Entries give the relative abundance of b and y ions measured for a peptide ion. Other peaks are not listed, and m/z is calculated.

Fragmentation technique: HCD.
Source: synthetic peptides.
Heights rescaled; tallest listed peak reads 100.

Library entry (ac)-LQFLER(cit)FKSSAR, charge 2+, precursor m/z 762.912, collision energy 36
175.119	13	y1
284.160	100	b2
333.188	8	y3
420.220	21	y4
431.229	38	b3
544.313	4	b4
548.315	19	y5
621.336	3	y10(2+)
695.383	48	y6
852.469	13	y7
981.511	20	y8
1094.595	16	y9
1241.664	11	y10

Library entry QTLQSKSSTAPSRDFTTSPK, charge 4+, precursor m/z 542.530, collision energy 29
147.113	2	y1
230.114	4	b2
244.166	20	y2
331.198	3	y3
343.198	5	b3
379.196	16	y10(3+)
402.875	1	y11(3+)
476.248	1	y8(2+)
481.251	1	b9(2+)
519.764	4	y9(2+)
533.293	3	y5
537.278	7	y15(3+)
566.288	23	y16(3+)
568.291	100	y10(2+)
603.809	26	y11(2+)
608.974	16	y17(3+)
646.669	30	y18(3+)
654.333	26	y12(2+)
680.361	20	y6
697.849	25	y13(2+)
741.365	52	y14(2+)
805.413	3	y15(2+)
848.929	9	y16(2+)
912.958	1	y17(2+)

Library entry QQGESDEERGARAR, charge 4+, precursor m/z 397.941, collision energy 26
229.477	3	y6(3+)
257.124	1	b2
265.662	1	y5(2+)
272.491	14	y7(3+)
315.506	26	y8(3+)
343.712	4	y6(2+)
353.848	11	y9(3+)
382.859	51	y10(3+)
408.233	3	y7(2+)
425.873	10	y11(3+)
444.880	100	y12(3+)
472.755	3	y8(2+)
487.566	2	y13(3+)
530.268	3	y9(2+)
573.784	10	y10(2+)

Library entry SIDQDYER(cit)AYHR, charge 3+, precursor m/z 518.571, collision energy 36
156.593	1	y2(2+)
175.119	54	y1
201.123	37	b2
238.124	1	y3(2+)
273.643	5	y4(2+)
312.178	41	y2
316.150	5	b3
352.185	2	y5(2+)
475.241	58	y3
498.238	4	y7(2+)
546.278	100	y4
555.752	3	y8(2+)
677.295	4	y10(2+)
703.363	20	y5
832.406	19	y6
995.469	12	y7
1110.496	9	y8